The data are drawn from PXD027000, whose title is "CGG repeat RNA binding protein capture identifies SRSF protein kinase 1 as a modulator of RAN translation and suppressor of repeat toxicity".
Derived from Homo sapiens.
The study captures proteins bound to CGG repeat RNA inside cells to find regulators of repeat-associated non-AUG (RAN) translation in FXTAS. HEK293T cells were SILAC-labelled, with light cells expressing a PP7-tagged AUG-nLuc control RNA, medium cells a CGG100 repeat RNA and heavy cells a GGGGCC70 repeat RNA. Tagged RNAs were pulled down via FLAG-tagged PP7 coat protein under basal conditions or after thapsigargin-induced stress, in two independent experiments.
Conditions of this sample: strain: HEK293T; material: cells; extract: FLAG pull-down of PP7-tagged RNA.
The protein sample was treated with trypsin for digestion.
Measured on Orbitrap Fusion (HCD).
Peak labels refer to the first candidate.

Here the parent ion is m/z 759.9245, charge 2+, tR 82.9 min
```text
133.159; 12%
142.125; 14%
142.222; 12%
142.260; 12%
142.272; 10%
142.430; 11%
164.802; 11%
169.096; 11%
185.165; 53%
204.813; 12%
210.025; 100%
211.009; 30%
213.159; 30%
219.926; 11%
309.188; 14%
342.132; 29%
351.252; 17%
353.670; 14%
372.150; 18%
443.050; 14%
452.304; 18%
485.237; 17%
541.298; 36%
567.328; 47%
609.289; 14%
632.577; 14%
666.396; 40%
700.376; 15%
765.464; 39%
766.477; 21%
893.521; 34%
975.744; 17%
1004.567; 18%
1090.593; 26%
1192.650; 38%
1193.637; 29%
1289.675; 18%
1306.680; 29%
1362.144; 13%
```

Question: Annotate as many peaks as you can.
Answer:
351.25 y3 +SLK(+4)
452.30 y4 +T
567.33 y5 +D
666.40 y6 +V
765.46 y7 +V
893.52 y8 +Q
1192.65 y11 +GNQ
1306.68 y12 +N
213.16 b2 +VL
309.19 b3-H2O
185.17 a2

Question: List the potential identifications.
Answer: VLNGNQQVVDTSLK(+4)
Estimated probability: 0.99

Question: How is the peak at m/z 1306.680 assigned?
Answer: Ion y12 is the peak at m/z 1306.680: the last 12 residues (NGNQQVVDTSLK), charge 1+.

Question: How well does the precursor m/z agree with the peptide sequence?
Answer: The calculated m/z is 759.9248, so the error is -0.4 ppm.

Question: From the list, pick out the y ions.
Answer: y3, y4, y5, y6, y7, y8, y11 and y12.